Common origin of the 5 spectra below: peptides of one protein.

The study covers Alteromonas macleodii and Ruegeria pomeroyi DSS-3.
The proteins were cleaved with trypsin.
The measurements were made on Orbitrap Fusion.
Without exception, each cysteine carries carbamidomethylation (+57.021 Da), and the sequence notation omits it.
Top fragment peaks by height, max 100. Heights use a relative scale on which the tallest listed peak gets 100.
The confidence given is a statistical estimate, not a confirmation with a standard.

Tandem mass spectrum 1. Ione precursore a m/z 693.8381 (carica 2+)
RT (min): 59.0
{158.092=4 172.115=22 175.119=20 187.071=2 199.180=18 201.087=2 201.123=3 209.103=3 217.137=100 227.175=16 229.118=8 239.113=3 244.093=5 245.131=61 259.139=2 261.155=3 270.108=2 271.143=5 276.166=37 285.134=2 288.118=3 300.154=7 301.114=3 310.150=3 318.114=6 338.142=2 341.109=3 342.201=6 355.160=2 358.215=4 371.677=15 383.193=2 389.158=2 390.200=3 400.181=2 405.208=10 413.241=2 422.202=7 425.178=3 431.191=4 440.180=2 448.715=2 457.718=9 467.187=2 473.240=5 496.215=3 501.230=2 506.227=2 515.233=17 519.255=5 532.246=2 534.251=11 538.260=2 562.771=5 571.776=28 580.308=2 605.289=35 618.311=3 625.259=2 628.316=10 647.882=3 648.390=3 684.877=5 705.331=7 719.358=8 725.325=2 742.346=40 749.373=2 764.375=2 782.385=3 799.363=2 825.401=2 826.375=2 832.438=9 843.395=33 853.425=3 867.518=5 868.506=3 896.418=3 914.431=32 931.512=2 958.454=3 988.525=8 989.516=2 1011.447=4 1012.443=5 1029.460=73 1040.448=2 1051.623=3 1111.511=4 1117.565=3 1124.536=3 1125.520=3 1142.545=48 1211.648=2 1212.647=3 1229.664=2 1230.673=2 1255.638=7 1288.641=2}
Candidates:
  MLIDATHAEETR, 0.99
Ions assigned: 175.119 is y1, 276.166 is y2, 405.208 is y3, 534.251 is y4, 605.289 is y5, 742.346 is y6, 371.677 is y6++, 843.395 is y7, 422.202 is y7++, 914.431 is y8, 457.718 is y8++, 1029.460 is y9, 515.233 is y9++, 1142.545 is y10, 571.776 is y10++, 628.316 is y11++, 245.131 is b2, 358.215 is b3, 473.240 is b4, 782.385 is b7, 853.425 is b8, 1111.511 is b10, 158.092 is y1-NH3, 259.139 is y2-NH3, 725.325 is y6-NH3, 826.375 is y7-NH3, 896.418 is y8-H2O, 448.715 is y8-H2O++, 1011.447 is y9-H2O, 506.227 is y9-H2O++, 1124.536 is y10-H2O, 1125.520 is y10-NH3, 562.771 is y10-H2O++, 764.375 is b7-H2O, 217.137 is a2, 187.071 is DA internal, 199.180 is LI-CO internal, 201.087 is AE internal, 201.123 is ID-CO internal, 209.103 is HA internal, 227.175 is LI internal, 229.118 is ID internal, 239.113 is TH internal, 270.108 is DAT-H2O internal, 288.118 is DAT internal, 300.154 is IDA internal, 310.150 is ATH internal, 342.201 is LID internal, 413.241 is LIDA internal, 425.178 is DATH internal, 467.187 is HAEE internal, 1012.443 is y9-H2O isotope
Likely interfering peptide: VGNEGVITVEENK (2+), giving 261.155 is y2, 390.200 is y3, 400.181 is b4, 618.311 is y5, 719.358 is y6, 832.438 is y7, 931.512 is y8, 988.525 is y9, 1117.565 is y10, 1288.641 is y12

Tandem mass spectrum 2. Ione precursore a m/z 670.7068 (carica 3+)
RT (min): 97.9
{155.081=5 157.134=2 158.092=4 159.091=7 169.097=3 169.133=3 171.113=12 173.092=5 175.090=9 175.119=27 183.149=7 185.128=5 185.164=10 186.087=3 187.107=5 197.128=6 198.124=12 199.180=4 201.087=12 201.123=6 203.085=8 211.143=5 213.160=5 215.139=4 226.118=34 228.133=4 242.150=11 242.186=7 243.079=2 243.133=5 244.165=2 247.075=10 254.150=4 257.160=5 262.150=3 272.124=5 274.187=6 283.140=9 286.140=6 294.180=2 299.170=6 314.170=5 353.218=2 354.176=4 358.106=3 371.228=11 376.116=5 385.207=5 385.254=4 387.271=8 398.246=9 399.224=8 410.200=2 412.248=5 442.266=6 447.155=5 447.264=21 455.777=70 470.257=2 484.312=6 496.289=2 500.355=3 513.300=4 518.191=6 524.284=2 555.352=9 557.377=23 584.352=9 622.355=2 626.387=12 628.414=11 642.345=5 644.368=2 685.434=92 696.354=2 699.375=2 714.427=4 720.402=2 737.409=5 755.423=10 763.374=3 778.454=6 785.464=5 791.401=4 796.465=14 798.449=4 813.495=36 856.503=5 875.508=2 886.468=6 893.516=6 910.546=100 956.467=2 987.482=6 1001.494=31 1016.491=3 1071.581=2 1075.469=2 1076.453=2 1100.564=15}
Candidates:
  LKEIAAEMDVPQGAGLIVR, 0.99
Ions assigned: 175.119 is y1, 274.187 is y2, 387.271 is y3, 500.355 is y4, 557.377 is y5, 628.414 is y6, 685.434 is y7, 813.495 is y8, 910.546 is y9, 455.777 is y9++, 242.186 is b2, 371.228 is b3, 484.312 is b4, 555.352 is b5, 626.387 is b6, 755.423 is b7, 886.468 is b8, 1001.494 is b9, 1100.564 is b10, 158.092 is y1-NH3, 257.160 is y2-NH3, 796.465 is y8-NH3, 893.516 is y9-NH3, 447.264 is y9-NH3++, 353.218 is b3-H2O, 157.134 is IA-CO internal, 169.133 is VP-CO internal, 171.113 is GL internal, 173.092 is AE-CO internal, 185.128 is IA internal, 185.164 is IV-CO internal, 186.087 is QG internal, 197.128 is VP internal, 198.124 is PQ-CO internal, 201.087 is AE internal, 213.160 is IV internal, 215.139 is EI-CO internal, 226.118 is PQ internal, 242.150 is AGL internal, 243.133 is EI internal, 247.075 is MD internal, 272.124 is AAE internal, 283.140 is PQG internal, 299.170 is GAGL internal, 314.170 is EIA internal, 354.176 is PQGA internal, 358.106 is EMD-H2O internal, 376.116 is EMD internal, 385.207 is EIAA internal, 442.266 is KEIA internal, 447.155 is AEMD internal, 524.284 is PQGAGL internal

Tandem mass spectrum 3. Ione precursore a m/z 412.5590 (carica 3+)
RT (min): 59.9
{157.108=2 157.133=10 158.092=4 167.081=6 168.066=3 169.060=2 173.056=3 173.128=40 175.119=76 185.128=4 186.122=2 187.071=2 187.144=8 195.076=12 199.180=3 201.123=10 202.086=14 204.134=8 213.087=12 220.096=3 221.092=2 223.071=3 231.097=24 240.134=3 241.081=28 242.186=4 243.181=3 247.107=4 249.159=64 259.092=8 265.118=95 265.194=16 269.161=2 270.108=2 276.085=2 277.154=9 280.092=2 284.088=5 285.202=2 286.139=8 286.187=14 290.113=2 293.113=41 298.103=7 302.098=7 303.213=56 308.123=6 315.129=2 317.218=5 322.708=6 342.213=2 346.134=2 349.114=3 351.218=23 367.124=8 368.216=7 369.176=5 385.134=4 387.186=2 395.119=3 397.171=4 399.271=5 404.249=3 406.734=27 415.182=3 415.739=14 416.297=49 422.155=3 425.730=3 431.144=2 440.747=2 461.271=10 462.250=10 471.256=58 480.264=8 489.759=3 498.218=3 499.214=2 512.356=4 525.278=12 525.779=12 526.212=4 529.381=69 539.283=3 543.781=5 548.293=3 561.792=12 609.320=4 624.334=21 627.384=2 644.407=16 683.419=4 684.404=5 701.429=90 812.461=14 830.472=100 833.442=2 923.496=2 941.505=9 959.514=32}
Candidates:
  IYEEGDLIKR, 0.99
Ions assigned: 175.119 is y1, 303.213 is y2, 416.297 is y3, 529.381 is y4, 265.194 is y4++, 644.407 is y5, 322.708 is y5++, 701.429 is y6, 351.218 is y6++, 830.472 is y7, 415.739 is y7++, 959.514 is y8, 480.264 is y8++, 561.792 is y9++, 277.154 is b2, 157.108 is y1-H2O, 158.092 is y1-NH3, 285.202 is y2-H2O, 286.187 is y2-NH3, 399.271 is y3-NH3, 512.356 is y4-NH3, 627.384 is y5-NH3, 683.419 is y6-H2O, 684.404 is y6-NH3, 342.213 is y6-H2O++, 812.461 is y7-H2O, 406.734 is y7-H2O++, 941.505 is y8-H2O, 471.256 is y8-H2O++, 249.159 is a2, 169.060 is EG-H2O internal, 173.056 is GD internal, 187.071 is EG internal, 231.097 is EE-CO internal, 241.081 is EE-H2O internal, 242.186 is IK internal, 259.092 is EE internal, 265.118 is YE-CO internal, 284.088 is EGD-H2O internal, 286.139 is GDL internal, 293.113 is YE internal, 302.098 is EGD internal, 415.182 is EGDL internal, 422.155 is YEE internal

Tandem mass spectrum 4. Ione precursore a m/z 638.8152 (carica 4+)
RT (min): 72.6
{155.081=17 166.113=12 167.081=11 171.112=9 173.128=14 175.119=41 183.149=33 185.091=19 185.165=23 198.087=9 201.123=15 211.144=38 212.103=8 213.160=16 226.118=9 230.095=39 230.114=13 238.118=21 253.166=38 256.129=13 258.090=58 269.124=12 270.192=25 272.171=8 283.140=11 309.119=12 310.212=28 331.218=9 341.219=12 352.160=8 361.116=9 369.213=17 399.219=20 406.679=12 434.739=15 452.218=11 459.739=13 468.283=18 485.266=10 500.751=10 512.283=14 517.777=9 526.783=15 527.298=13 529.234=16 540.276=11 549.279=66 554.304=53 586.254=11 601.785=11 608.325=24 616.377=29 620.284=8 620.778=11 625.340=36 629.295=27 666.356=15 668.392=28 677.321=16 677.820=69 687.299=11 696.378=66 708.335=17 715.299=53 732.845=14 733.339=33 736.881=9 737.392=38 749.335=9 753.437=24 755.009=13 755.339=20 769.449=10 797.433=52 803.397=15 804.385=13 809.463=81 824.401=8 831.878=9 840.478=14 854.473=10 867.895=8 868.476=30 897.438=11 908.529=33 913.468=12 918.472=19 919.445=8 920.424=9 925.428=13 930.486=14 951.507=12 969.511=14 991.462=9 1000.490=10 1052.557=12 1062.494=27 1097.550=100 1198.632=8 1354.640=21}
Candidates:
  LRPGMIEATTQPCPSCHGTGLIR, 0.99
Ions assigned: 175.119 is y1, 616.377 is y6, 753.437 is y7, 913.468 is y8, 1000.490 is y9, 500.751 is y9++, 1097.550 is y10, 549.279 is y10++, 629.295 is y11++, 1354.640 is y12, 677.820 is y12++, 452.218 is y12+++, 270.192 is b2, 668.392 is b6, 797.433 is b7, 399.219 is b7++, 868.476 is b8, 434.739 is b8++, 969.511 is b9, 485.266 is b9++, 1198.632 is b11, 540.276 is y10-H2O++, 620.284 is y11-H2O++, 620.778 is y11-NH3++, 732.845 is y13-H2O++, 733.339 is y13-NH3++, 253.166 is b2-NH3, 951.507 is b9-H2O, 1052.557 is b10-H2O, 526.783 is b10-H2O++, 840.478 is a8

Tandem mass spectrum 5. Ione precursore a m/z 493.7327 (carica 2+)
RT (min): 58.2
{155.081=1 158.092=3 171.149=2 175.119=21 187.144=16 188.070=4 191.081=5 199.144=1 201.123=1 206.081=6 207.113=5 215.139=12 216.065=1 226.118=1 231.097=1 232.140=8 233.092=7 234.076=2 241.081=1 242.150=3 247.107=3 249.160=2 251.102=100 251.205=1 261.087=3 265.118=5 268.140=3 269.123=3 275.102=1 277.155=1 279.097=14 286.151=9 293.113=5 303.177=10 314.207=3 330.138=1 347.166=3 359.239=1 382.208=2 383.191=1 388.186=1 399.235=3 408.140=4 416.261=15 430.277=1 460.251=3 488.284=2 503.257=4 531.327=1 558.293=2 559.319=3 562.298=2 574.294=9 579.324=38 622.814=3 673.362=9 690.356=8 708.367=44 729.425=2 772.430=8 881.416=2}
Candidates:
  DYEYLQR, 0.99
Ions assigned: 175.119 is y1, 303.177 is y2, 416.261 is y3, 579.324 is y4, 708.367 is y5, 279.097 is b2, 408.140 is b3, 158.092 is y1-NH3, 286.151 is y2-NH3, 399.235 is y3-NH3, 562.298 is y4-NH3, 690.356 is y5-H2O, 261.087 is b2-H2O, 251.102 is a2, 242.150 is LQ internal, 249.160 is YL-CO internal, 265.118 is YE-CO internal, 275.102 is YE-H2O internal, 277.155 is YL internal, 293.113 is YE internal

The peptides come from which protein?
Ribonuclease E (rne, Q5LS75, Ruegeria pomeroyi).

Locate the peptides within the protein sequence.
MLIDATHAEETR (5-16), LKEIAAEMDVPQGAGLIVR (345-363), DYEYLQR (377-383), IYEEGDLIKR (401-410), LRPGMIEATTQPCPSCHGTGLIR (585-607).

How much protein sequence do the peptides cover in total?
Coverage: 71 of 993 residues, 7%.